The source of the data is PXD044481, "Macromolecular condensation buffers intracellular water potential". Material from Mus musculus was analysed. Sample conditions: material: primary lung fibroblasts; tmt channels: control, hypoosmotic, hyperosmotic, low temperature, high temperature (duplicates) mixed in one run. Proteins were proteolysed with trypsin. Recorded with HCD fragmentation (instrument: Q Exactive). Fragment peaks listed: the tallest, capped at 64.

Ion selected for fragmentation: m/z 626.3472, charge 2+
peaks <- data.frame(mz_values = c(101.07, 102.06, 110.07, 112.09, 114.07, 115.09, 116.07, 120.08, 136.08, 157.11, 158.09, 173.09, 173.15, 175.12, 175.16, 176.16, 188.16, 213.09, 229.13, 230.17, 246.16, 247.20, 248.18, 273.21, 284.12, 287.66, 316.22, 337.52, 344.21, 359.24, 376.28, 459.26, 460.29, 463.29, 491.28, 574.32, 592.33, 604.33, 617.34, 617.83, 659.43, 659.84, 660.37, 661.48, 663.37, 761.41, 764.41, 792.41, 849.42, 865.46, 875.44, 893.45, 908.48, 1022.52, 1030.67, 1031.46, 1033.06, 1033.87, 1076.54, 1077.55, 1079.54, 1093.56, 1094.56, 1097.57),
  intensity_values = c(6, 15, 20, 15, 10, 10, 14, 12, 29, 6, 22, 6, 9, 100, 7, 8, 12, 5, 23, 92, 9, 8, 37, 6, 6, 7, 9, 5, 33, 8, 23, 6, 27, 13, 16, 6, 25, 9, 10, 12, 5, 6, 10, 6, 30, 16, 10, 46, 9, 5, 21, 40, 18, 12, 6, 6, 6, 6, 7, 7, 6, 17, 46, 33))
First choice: (tmt)-NFTAETIAR (near certain)
Chemical formula: C52[13C]4H91N14[15N]O17 | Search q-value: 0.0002 | Protein match: Sorting nexin-21 (Snx21, Q3UR97) | Location: 193-201 | Measured neutral mass: 1250.680 Da | Stretches of unproven order: none
Marked peaks: y1 175.12; y2 246.16; y3 359.24; y4 460.29; y6 660.37; y7 761.41; y8 908.48; b1 344.21; b2 491.28; b3 592.33; b4 663.37; b5 792.41; b6 893.45; y1-H2O 157.11; y1-NH3 158.09; y2-NH3 229.13; b3-H2O 574.32; b6-H2O 875.44; a1 316.22; a2 463.29; a5 764.41; a6 865.46; precursor-H2O^2+ 617.34; precursor-NH3^2+ 617.83; internal TA 173.09; immonium E 102.06; immonium R-NH3 112.09; immonium F 120.08; whole tag 230.17